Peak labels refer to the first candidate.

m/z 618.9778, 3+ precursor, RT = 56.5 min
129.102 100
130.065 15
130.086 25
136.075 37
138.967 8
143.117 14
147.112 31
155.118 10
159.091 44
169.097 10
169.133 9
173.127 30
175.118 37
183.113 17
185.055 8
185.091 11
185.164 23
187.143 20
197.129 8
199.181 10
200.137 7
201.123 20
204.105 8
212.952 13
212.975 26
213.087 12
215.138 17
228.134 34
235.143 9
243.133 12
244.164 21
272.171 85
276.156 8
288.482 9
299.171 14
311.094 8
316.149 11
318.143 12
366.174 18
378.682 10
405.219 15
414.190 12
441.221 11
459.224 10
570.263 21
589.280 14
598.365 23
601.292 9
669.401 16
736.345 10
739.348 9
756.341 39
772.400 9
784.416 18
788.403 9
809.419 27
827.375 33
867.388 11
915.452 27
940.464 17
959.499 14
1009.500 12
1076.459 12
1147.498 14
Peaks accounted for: 175.118 = y1 +R, 441.221 = y3 +HE, 570.263 = y4 +E, 756.341 = y5 +W, 378.682 = y5++, 827.375 = y6 +A, 414.190 = y6++, 940.464 = y7 +L, 669.401 = b6, 784.416 = b7 +D, 915.452 = b8 +M, 299.171 = int. NLA, 159.091 = imm W
First choice: KINLAEDMLAWEHER
Reliability: high
Runners-up: none found
Mods: none
Theoretical neutral mass: 1853.9094 Da
Intensity explained: 25%
Bond coverage: 8 of 14
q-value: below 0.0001
From protein: BOS complex subunit NCLN (NCLN, A0AAA9TFI9)
Protein's organism: Bos taurus

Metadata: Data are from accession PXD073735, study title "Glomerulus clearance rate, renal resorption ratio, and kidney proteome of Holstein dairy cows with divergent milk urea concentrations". The sample was obtained from Bos taurus. Experimental condition: strain: German Holstein; material: kidney cortex and medulla; medium: total mixed ration, 15% crude protein. Proteins were subjected to digestion with trypsin. The experiment used Q Exactive HF as its mass spectrometer.